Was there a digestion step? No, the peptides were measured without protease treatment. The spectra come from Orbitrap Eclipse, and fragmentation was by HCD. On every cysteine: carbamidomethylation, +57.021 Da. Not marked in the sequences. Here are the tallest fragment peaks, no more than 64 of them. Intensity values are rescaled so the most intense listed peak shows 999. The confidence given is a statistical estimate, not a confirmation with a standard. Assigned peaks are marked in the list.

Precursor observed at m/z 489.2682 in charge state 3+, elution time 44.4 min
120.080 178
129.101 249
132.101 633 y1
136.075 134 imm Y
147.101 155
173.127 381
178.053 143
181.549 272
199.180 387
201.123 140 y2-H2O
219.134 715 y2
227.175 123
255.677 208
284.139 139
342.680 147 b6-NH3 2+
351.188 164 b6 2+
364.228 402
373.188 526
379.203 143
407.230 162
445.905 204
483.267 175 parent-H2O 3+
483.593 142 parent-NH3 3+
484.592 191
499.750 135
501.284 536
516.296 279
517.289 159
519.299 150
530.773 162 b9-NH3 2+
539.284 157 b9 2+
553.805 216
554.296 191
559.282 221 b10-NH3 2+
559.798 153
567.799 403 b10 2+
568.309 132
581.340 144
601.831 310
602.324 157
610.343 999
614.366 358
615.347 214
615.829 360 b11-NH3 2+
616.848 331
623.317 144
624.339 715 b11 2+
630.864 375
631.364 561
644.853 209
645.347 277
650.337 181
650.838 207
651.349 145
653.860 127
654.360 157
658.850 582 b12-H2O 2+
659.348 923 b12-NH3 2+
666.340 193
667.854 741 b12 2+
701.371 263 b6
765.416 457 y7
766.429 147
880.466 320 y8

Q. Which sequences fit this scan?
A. KRLGMDGYRGISL (prob. 0.99)

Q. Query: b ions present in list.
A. b6, b9, b10, b11 and b12.

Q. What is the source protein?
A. Lysozyme C (LYZ, P61626), residues 31 to 43.